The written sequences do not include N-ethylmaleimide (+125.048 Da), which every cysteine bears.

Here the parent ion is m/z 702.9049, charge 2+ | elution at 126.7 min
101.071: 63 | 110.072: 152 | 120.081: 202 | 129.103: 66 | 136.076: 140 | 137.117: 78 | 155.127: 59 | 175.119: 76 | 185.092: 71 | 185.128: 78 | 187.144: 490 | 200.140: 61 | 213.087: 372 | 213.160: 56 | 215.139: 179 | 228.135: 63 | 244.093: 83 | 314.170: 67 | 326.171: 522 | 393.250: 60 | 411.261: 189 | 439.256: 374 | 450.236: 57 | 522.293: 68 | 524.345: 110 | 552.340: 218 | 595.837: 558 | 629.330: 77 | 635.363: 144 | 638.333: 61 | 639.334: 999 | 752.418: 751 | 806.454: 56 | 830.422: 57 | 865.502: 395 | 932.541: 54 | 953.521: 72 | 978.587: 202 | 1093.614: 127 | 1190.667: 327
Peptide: TLPDLILPVEER(+10)
Est. probability: 99%
Chemical formula: C57[13C]6H107N11[15N]4O20; Precursor mass error: +3.8 ppm; Bond coverage: 8 of 11; Neutral mass: 1403.795 Da
Annotation: 185.128 [y1] | 314.170 [y2] | 639.334 [y5] | 752.418 [y6] | 865.502 [y7] | 978.587 [y8] | 1093.614 [y9] | 1190.667 [y10] | 595.837 [y10^2+] | 215.139 [b2] | 522.293 [b5-18] | 187.144 [a2] | 185.092 [internal PD-28] | 213.087 [internal PD] | 326.171 [internal LPD] | 439.256 [internal LPDL] | 552.340 [internal PDLIL]

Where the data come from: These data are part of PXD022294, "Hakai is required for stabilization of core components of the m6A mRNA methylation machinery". Sampled organism(s): Drosophila melanogaster. Experimental condition: strain: S2R+; material: cells; silac mix: Hakai knockdown (heavy) vs lacZ control knockdown (light), forward. Protease: trypsin. Fragmentation by HCD; spectra measured on Q Exactive Plus.